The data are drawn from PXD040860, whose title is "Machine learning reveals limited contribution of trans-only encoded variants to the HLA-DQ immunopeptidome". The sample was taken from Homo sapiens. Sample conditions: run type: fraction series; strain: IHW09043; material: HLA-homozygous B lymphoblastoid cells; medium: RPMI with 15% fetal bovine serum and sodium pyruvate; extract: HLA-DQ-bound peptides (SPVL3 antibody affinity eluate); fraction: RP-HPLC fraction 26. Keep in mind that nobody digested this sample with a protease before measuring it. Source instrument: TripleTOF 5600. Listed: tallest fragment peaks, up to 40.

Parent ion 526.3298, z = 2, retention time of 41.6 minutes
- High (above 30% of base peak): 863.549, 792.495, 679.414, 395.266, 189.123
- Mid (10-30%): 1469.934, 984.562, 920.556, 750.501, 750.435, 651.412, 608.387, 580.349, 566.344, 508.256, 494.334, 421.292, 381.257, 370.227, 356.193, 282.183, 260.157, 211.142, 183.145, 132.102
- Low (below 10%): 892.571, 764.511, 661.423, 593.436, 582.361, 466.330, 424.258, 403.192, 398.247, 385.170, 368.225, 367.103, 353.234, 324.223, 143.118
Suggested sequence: IPIAVGGALAGL
Assignment confidence: confident
Theoretical neutral mass: 1050.6437 Da
Precursor error: +1.3 ppm
Intensity explained: 56%
Protein match: Lysosome-associated membrane glycoprotein 1 (LAMP1, P11279)
Location: 384-395
Taxon: Homo sapiens
Peak assignments:
y1: 132.102
y2: 189.123
y3: 260.157
b2: 211.142
b3: 324.223
b4: 395.266
b5: 494.334
b7: 608.387
b8: 679.414
b9: 792.495
b10: 863.549
b11: 920.556
int PIA: 282.183